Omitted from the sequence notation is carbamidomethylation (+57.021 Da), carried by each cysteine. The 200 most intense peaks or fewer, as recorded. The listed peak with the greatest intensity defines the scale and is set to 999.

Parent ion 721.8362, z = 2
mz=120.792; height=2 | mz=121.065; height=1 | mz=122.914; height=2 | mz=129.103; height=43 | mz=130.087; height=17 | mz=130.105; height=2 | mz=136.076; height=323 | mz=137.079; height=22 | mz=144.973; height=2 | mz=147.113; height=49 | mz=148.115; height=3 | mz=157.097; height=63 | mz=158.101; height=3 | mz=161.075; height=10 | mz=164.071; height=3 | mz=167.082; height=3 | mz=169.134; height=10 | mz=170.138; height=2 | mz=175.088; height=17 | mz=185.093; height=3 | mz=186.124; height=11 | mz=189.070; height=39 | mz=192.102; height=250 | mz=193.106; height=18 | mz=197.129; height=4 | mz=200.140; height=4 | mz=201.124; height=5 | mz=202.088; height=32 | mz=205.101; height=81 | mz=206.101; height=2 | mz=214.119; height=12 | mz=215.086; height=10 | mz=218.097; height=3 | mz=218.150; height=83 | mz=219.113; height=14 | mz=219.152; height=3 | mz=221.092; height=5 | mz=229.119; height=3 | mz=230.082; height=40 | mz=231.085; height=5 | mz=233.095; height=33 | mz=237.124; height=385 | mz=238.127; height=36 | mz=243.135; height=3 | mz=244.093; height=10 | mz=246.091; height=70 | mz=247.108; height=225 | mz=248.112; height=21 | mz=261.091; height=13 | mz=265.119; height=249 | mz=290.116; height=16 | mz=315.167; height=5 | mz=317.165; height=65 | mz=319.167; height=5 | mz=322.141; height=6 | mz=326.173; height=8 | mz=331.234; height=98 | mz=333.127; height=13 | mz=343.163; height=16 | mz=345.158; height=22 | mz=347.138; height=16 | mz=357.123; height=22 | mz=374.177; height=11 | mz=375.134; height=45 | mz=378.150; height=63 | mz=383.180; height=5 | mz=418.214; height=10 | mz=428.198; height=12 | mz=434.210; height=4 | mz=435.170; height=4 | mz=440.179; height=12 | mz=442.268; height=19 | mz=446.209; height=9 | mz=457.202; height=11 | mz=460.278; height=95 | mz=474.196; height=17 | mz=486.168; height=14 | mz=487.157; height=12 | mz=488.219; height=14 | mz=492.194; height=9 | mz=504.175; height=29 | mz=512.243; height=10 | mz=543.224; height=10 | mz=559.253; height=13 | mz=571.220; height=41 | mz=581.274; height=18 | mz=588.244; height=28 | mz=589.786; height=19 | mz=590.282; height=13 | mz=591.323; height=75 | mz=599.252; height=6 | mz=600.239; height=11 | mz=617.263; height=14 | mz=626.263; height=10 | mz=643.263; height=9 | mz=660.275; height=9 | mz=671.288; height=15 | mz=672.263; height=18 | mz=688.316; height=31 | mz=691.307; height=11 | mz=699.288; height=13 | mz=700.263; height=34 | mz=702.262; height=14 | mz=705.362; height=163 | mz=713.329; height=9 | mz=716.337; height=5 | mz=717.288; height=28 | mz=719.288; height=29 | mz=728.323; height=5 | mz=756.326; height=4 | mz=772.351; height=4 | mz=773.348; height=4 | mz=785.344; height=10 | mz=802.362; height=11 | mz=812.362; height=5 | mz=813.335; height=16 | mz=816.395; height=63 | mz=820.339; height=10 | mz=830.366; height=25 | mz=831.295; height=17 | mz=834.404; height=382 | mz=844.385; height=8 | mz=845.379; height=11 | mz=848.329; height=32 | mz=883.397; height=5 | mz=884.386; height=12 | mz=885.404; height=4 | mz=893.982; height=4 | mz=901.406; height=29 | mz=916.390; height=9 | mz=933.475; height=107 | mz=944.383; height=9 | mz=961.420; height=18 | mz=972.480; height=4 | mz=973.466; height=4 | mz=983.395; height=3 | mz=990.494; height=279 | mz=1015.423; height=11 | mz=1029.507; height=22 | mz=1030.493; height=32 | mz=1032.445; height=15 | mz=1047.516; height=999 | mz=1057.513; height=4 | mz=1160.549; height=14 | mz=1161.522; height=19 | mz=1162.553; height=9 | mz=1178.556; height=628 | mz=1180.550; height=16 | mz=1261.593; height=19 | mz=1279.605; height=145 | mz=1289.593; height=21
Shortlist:
  YTMGGVENMELAK [99%]
Molecular formula: C61H99N15O21S2; Calculated mass: 1441.6581 Da; Precursor mass error: -0.2 ppm; Explained intensity: 80%; Cleavages seen: 12 of 12; Precursor neutral mass: 1441.658 Da; Order not shown by the fragments: none
Interpreted peaks: 129.103: y1-18; 130.087: y1-17; 130.105: y1-18 isotope; 136.076: imm. Y; 137.079: imm. Y isotope; 147.113: y1; 148.115: y1 isotope; 157.097: internal GV; 158.101: internal GV isotope; 161.075: internal MG-28; 189.070: internal MG; 200.140: y2-18; 201.124: y2-17; 205.101: internal TM-28; 214.119: internal GGV; 215.086: internal TM-18; 218.097: internal NM-28; 218.150: y2; 219.152: y2 isotope; 229.119: internal VE; 233.095: internal TM; 237.124: a2; 238.127: a2 isotope; 243.135: internal EL; 244.093: internal EN; 246.091: internal NM; 247.108: b2-18; 248.112: b2-18 isotope; 261.091: internal ME; 265.119: b2; 290.116: internal TMG; 331.234: y3; 343.163: internal VEN; 345.158: internal MGGV; 347.138: internal TMGG; 357.123: internal ENM-18; 374.177: internal MEL; 375.134: internal ENM; 378.150: b3-18; 435.170: b4-18; 442.268: y4-18; 460.278: y4; 488.219: internal NMEL; 492.194: b5-18; 504.175: internal ENME; 581.274: y11-17^2+; 589.786: y11^2+; 591.323: y5; 705.362: y6; 713.329: parent-17^2+; 816.395: y7-18; 834.404: y7; 933.475: y8; 972.480: y9-18; 973.466: y9-17; 983.395: b9; 990.494: y9; 1029.507: y10-18; 1030.493: y10-17; 1047.516: y10; 1160.549: y11-18; 1161.522: y11-17; 1178.556: y11; 1261.593: y12-18; 1279.605: y12

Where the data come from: The study covers Spodoptera frugiperda and Trichoplusia ni. Sample conditions: strain: High Five; material: cells; extract: tryptic peptides, high pH reversed-phase prefractionated; method: MaxQuant Andromeda peak list, HCD FTMS. Digestion protease: trypsin. Fragment m/z values are singly charged equivalents where a charge could be assigned, and as recorded otherwise.